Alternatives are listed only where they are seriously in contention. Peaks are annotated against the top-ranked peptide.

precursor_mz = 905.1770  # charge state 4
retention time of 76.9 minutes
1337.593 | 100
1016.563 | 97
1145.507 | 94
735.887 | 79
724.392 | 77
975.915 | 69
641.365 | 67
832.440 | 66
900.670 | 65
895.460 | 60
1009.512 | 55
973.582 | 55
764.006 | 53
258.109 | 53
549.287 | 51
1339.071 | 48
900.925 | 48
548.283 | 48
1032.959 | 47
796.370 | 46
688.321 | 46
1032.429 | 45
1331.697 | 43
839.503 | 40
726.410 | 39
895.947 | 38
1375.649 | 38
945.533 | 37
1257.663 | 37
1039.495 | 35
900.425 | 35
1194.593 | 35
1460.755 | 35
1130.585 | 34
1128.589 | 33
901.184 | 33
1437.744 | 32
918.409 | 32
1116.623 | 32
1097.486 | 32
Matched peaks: y13^2+ (796.370) | y15^2+ +ED (918.409) | y16^2+ +D (975.915) | y19^2+ +PEL (1145.507) | y19^3+ (764.006) | y23^2+ (1337.593) | b2 +QE (258.109) | precursor-H2O^4+ (900.425) | precursor-NH3^4+ (900.670) | precursor-NH3^4+ isotope (900.925) | precursor-NH3^4+ 2nd isotope (901.184)
Best match: QEMLLSLKPSEAPELDEDEGFGDWSQRPEQR at M+1 (60%)

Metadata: Sample species: Homo sapiens. The protein sample was treated with trypsin for digestion. Method used for fragmentation: HCD.